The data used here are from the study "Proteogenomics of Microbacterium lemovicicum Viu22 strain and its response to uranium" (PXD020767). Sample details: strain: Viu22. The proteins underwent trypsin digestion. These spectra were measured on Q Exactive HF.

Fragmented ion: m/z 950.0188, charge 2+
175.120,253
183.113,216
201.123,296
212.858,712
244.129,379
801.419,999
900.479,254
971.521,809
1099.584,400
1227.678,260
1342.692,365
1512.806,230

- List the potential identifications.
  VTVSGIDKQAVGEAAANIR
Match confidence: secure
Close rivals: none found

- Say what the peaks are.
  y1	175.120
b2-H2O	183.113
b2	201.123
int(DK)	244.129
y8	801.419
y9	900.479
y10	971.521
y11	1099.584
y12	1227.678
y13	1342.692
y15	1512.806

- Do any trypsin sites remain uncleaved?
  1: after K8.

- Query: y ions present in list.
  y1, y8, y9, y10, y11, y12, y13 and y15.

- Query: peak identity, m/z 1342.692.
  The annotation at m/z 1342.692 is y13, which stands for the last 13 residues (DKQAVGEAAANIR), charge 1+.